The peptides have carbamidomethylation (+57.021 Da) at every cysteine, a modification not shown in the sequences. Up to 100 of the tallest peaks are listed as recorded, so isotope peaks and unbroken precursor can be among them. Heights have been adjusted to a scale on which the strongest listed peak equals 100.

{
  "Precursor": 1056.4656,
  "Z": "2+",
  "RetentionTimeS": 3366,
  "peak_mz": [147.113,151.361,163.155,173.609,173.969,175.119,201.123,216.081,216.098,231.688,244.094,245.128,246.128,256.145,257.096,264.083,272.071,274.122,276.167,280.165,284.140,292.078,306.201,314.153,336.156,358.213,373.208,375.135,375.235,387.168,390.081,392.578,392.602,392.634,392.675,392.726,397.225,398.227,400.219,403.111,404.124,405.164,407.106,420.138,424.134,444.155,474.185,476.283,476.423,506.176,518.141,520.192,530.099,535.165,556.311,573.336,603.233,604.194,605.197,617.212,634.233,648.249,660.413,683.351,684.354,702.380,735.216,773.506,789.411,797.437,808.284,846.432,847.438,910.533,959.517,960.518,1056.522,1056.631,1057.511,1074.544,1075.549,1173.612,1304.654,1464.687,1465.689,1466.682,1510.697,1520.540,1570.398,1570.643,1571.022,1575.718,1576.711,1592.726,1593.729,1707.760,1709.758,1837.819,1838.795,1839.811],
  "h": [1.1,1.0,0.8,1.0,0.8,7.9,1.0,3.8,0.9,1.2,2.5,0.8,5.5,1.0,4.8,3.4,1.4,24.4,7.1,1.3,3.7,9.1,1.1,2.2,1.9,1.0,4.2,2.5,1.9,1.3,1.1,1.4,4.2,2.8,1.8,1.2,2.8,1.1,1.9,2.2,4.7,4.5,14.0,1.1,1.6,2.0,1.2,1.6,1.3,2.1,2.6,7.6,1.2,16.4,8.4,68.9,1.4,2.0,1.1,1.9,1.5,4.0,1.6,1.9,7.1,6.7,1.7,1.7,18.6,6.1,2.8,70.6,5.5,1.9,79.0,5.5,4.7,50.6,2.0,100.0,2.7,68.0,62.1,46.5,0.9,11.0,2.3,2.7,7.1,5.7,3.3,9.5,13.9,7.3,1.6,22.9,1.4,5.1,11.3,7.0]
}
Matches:
* ICMDQCMVDLGSEPTVTR - 99%
Chemical formula: C84H142N24O31S4; Mass error: +0.5 ppm; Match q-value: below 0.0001; Observed mass: 2110.917 Da
Ion assignments: 1074.544 [y10], 959.517 [y9], 846.432 [y8], 573.336 [y5], 1173.612 [y11], 1304.654 [y12], 1464.687 [y13], 274.122 [b2], 1707.760 [y15], 789.411 [y7], 535.165 [internal CMDQ], 407.106 [internal CMD], 1576.711 [y14-NH3 isotope], 1838.795 [y16], 1575.718 [y14-NH3], 292.078 [internal CM], 556.311 [y5-NH3], 175.119 [y1], 520.192 [b4], 276.167 [y2], 1839.811 [y16 isotope], 702.380 [y6], 847.438 [y8 isotope], 960.518 [y9 isotope], 246.128 [a2], 404.124 [internal DQC], 405.164 [b3], 648.249 [b5], 264.083 [internal CM-CO], 808.284 [b6], 1075.549 [y10 isotope], 375.135 [internal MDQ], 244.094 [internal DQ], 506.176 [internal CMVD], 375.235 [y3], 476.283 [y4], 420.138 [internal QCM], 201.123 [internal TV], 1465.689 [y13 isotope], 216.098 [internal DQ-CO]

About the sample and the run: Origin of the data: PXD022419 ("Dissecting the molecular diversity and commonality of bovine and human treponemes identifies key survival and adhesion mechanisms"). Conditions of this sample: organism: Treponema phagedenis; material: cell pellet. The sample was digested using trypsin. Instrument = Q Exactive.